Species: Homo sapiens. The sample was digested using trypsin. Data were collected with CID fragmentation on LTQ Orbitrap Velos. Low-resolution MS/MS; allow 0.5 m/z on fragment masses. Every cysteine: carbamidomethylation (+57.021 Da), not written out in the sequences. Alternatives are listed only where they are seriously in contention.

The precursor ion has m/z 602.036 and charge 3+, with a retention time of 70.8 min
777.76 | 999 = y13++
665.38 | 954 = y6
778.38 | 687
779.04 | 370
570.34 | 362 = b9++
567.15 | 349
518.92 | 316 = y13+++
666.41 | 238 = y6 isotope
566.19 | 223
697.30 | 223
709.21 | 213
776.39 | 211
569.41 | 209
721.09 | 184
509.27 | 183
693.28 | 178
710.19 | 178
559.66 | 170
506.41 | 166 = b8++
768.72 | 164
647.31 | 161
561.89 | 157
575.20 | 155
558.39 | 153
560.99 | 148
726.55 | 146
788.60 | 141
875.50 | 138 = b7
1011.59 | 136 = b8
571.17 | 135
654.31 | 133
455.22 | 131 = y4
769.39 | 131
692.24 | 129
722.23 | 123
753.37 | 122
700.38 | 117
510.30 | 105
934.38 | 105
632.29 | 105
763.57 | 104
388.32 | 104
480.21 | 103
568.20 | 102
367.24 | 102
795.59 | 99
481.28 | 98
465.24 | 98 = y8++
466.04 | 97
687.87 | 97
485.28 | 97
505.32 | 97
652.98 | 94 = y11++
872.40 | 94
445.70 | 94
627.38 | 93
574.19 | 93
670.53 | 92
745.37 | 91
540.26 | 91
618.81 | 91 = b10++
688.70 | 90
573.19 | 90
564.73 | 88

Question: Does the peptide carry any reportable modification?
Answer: Yes. What should be reported: a heavy SILAC label on K2, a heavy SILAC label on K8 and a heavy SILAC label on K15.

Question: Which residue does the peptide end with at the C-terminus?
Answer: Lysine, K.

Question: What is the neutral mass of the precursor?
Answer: The neutral mass is 1803.086 Da, from (m/z − 1.00728) × 3.

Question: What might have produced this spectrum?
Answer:
1) LK(+8)HLDFLK(+8)QPLATQK(+8)	near certain